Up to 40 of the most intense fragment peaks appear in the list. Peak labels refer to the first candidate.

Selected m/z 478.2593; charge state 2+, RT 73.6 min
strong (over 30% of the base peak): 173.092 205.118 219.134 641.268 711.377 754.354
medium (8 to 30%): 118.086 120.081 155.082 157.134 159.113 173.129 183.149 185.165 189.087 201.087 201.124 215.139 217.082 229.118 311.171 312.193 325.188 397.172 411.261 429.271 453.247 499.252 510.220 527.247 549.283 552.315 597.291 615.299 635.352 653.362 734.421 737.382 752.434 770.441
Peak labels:
118.086,y1
189.087,a2
201.124,y2-H2O
217.082,b2
219.134,y2
312.193,int(PLT)
411.261,y4-H2O
429.271,y4
499.252,a5
510.220,b5-NH3
527.247,b5
737.382,b7
Peptide: SENPVPLTV
Est. probability: 99%
Next best: none
Mods: none | Formula: C42H70N10O15 | Mass error: +1.9 ppm | Backbone bonds with an ion: 4 of 8 | From protein: Leucine-rich repeat-containing protein 47 (LRRC47, Q8N1G4) | Protein's organism: Homo sapiens | Precursor neutral mass: 954.504 Da
Probable co-eluting peptide: VPNLQTVSV [z=2] - y2 205.118, b3 311.171, b5 552.315, b6 653.362, b7 752.434

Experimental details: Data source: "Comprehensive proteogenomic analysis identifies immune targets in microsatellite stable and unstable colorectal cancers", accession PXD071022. Sample organism: Homo sapiens. Sample conditions: material: primary tumor tissue (large intestine); clinical group: mucinous adenocarcinoma; extract: HLA class I peptides (W6/32 immunoprecipitation). No enzymatic digestion preceded the measurement of these peptides. Mass spectrometer: Orbitrap Ascend.